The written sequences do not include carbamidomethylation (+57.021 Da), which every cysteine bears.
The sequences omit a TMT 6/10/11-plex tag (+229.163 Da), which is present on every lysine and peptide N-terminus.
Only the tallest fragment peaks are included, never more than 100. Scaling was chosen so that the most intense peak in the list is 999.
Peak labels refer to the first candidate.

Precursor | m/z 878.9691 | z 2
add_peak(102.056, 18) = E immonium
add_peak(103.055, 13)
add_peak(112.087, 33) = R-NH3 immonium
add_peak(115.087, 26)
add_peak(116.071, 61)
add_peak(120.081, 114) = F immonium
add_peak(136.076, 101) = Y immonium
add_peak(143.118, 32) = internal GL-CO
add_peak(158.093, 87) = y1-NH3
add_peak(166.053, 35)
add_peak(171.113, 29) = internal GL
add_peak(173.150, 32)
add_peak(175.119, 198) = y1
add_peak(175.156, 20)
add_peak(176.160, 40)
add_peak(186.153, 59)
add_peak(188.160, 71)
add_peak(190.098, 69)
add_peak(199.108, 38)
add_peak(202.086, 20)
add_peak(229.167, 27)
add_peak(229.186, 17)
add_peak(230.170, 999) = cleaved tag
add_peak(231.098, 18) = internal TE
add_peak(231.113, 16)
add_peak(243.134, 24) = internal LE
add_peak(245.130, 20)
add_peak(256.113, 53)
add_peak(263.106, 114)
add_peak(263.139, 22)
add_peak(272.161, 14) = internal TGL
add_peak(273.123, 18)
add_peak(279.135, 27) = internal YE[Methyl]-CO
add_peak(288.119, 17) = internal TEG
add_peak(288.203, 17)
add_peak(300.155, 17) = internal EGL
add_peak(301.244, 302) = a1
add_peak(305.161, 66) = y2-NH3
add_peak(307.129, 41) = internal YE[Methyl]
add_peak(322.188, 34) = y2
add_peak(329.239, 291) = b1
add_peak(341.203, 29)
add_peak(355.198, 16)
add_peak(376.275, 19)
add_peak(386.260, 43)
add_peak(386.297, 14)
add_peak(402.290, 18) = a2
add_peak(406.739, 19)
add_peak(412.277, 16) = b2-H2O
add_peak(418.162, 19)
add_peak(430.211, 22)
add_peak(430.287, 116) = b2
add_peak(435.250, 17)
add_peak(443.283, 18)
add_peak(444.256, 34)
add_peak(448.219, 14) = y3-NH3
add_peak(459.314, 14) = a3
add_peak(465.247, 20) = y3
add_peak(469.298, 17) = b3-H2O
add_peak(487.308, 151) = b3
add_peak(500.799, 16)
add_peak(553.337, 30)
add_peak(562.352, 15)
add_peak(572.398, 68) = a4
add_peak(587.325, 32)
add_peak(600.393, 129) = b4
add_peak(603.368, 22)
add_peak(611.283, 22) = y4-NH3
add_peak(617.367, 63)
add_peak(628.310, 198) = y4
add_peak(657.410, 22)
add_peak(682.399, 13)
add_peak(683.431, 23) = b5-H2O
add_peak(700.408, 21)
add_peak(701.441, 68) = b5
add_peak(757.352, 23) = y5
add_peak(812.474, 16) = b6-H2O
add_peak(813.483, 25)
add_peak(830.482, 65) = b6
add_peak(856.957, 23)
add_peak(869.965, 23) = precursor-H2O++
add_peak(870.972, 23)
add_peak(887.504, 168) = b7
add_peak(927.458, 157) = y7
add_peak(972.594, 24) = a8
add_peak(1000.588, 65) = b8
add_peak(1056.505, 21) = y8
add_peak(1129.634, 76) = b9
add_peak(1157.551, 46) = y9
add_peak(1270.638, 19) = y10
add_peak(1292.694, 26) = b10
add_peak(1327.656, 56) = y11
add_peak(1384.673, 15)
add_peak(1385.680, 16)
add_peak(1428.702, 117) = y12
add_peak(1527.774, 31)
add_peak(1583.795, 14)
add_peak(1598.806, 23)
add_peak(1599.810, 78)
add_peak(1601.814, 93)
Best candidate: VTGLTEGLEYE[Methyl]FR
P(correct): 0.90
Molecular formula: C77[13C]4H126N17[15N]O25
Backbone bonds with an ion: 12 of 12
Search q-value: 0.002
Protein match: Titin (Ttn, A2ASS6)
Residues: 22026-22038
Protein's organism: Mus musculus
Precursor neutral mass: 1755.924 Da

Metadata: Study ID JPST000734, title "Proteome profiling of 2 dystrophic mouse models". Organism(s): Mus musculus. Sample details: strain: C57BL/6 background; material: tibialis anterior muscle; health: mixed: healthy and Duchenne muscular dystrophy models; time: 16 weeks of age; multiplexed genotypes: wild type, mdx, mdx52 (3 mice each); fraction: IEF fraction 52. The peptides result from digestion with trypsin. Mass spectrometer: Q Exactive. Fragmentation method: HCD.